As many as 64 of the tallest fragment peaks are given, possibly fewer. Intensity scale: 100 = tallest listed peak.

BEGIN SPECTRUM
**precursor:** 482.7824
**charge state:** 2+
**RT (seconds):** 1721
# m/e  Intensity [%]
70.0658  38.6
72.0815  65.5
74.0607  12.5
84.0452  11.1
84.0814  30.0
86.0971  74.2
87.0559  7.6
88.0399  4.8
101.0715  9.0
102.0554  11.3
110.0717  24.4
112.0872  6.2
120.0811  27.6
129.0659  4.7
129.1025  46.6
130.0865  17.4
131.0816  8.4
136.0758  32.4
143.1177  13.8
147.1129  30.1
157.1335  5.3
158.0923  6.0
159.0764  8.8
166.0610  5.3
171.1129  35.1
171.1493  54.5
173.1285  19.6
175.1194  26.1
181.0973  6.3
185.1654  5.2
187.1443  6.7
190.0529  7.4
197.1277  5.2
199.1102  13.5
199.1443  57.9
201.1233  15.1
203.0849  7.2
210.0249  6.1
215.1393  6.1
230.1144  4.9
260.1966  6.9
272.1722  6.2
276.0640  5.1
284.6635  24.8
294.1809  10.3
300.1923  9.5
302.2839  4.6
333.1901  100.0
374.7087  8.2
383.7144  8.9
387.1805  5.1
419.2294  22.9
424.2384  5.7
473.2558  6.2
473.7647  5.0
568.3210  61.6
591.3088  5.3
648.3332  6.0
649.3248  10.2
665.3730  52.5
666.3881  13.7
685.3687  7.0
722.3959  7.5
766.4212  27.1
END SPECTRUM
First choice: VVTPPAQPR
Certainty: 0.95
Alternative assignments: none close
PTMs: none
Chemical formula: C43H73N13O12
Monoisotopic mass: 963.5502 Da
Intensity explained: 52%
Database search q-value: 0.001
Protein: Cytochrome b5 heme-binding domain-containing protein (Esi_0339_0015, D7FY31)
Protein positions: 155-163
Peak assignments:
70.0658 imm P
72.0815 imm V
74.0607 imm T
84.0452 imm Q-NH3
101.0715 imm Q
112.0872 imm R-NH3
158.0923 y1-NH3
171.1493 a2
173.1285 int(VT-CO)
175.1194 y1
199.1443 b2
201.1233 int(VT)
272.1722 y2
284.6635 y5^2
300.1923 b3
333.1901 y6^2
374.7087 y7-H2O^2
383.7144 y7^2
568.3210 y5
665.3730 y6
766.4212 y7

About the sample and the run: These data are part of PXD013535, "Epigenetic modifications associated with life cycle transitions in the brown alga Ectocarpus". The sample material stems from Ectocarpus siliculosus. Recorded for this sample: strain: Ec32; material: histones from isolated nuclei; extract: acid-extracted histones, SDS-PAGE gel band, protease digest. Digestion was done with trypsin. Which instrument and fragmentation? Q Exactive HF-X and HCD.